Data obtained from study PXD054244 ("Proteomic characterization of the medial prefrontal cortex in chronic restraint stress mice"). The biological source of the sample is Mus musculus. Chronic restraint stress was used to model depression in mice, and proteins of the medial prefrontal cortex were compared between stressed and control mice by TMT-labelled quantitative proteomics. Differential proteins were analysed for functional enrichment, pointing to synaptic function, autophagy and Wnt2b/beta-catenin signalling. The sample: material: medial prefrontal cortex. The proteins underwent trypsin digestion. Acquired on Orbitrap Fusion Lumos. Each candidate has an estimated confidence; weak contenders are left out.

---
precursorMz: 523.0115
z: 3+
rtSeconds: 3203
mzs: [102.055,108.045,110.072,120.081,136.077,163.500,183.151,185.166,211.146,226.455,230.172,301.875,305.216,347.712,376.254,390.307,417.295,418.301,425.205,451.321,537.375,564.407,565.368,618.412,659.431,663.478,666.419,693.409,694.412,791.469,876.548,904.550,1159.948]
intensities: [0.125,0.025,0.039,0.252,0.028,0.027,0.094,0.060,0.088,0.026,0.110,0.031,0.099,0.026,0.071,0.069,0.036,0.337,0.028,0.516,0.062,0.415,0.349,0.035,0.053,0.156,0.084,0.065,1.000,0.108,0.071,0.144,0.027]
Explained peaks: imm E (102.055) | imm F (120.081) | int. PL-28 (183.151) | int. PL (211.146) | whole tag (305.216) | a1 (390.307) | b1 (418.301) | y1 (451.321) | a2 (537.375) | y2 (564.407) | b2 (565.368) | y3 (663.478) | a3 (666.419) | b3 (694.412) | b4 (791.469) | b5 (904.550)
Peptide matches:
1. (+304.21)-LFEPLVIK(+304.21) (99%)
Chemical formula: C64[13C]14H129N11[15N]4O17
Calculated monoisotopic mass: 1566.0042 Da
Matched intensity: 84%
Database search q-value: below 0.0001
From protein: Huntingtin (Htt, P42859)
Protein positions: 1404-1411
Observed mass: 1566.013 Da
Residues whose order the peaks leave open: none